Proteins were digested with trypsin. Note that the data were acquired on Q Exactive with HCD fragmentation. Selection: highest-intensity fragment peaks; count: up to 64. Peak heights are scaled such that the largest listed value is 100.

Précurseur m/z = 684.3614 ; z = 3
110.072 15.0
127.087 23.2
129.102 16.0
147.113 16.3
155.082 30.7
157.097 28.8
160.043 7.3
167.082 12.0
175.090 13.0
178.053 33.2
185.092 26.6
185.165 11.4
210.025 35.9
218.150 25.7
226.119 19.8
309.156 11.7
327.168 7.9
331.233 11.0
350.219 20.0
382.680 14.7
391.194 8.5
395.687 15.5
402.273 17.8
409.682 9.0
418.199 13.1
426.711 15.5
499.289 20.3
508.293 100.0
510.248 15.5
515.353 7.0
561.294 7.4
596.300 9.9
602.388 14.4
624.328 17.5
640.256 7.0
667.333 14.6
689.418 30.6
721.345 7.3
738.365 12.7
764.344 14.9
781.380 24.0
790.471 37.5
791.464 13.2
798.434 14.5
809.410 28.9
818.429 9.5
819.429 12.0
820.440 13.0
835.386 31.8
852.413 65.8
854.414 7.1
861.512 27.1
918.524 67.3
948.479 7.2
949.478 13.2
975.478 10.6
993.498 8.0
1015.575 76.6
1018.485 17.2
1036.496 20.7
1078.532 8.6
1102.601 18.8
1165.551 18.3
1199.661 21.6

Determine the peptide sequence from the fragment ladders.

The uncharged mass of the precursor at m/z 684.3614 (3+) is 2050.062 Da.

Start at 19.018 (water plus a proton) and follow the y series from the C-terminus:
y1 147.113: +128.095 = K
y2 218.150: +71.037 = A
y3 331.233: +113.083 = L/I
y4 402.273: +71.040 = A
y5 515.353: +113.080 = L/I
y6 602.388: +87.035 = S
y7 689.418: +87.030 = S
y8 790.471: +101.053 = T
y9 861.512: +71.041 = A
y10 918.524: +57.012 = G
y11 1015.575: +97.051 = P
y12 1102.601: +87.026 = S
y13 1199.661: +97.060 = P
Delta (MH+ - last y): 851.41 = residues left unassigned

Starting from a proton (1.007), the b series reads from the N-terminus:
b(n) 350.219: +349.212 = residues left unassigned
b(n) 510.248: +160.029 = C(+57.02)
b(n) 667.333: +157.085 = R(+0.98)
b(n) 781.380: +114.047 = N
b(n) 852.413: +71.033 = A
b(n) 949.478: +97.065 = P
b(n) 1036.496: +87.018 = S

These singly charged ions give only part of the sequence: [gap 349.212]C[+57.0215]R[+0.9840]NAPSPGATSSLALAK. I and L are not distinguished.

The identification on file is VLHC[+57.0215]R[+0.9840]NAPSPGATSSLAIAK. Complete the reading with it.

VLH accounts for the 349.212 gap (calc. 349.211).
Total: 2050.063 Da calculated, 2050.062 Da from the precursor.

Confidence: strong, 90%
Peaks accounted for: {"110.072": "immonium H", "127.087": "internal-PG-CO", "129.102": "y1-H2O", "147.113": "y1", "155.082": "internal-PG", "157.097": "internal-PS-CO", "167.082": "internal-PS-H2O", "185.092": "internal-PS", "185.165": "a2", "218.150": "y2", "226.119": "internal-PGA", "327.168": "internal-PGAT", "331.233": "y3", "350.219": "b3", "382.680": "b6-NH3++", "391.194": "b6++", "402.273": "y4", "418.199": "b7-NH3++", "426.711": "b7++", "499.289": "y11-H2O++", "508.293": "y11++", "510.248": "b4", "515.353": "y5", "602.388": "y6", "667.333": "b5", "689.418": "y7", "764.344": "b6-NH3", "781.380": "b6", "790.471": "y8", "835.386": "b7-NH3", "852.413": "b7", "861.512": "y9", "918.524": "y10", "949.478": "b8", "1015.575": "y11", "1018.485": "b9-H2O", "1036.496": "b9", "1102.601": "y12", "1199.661": "y13"}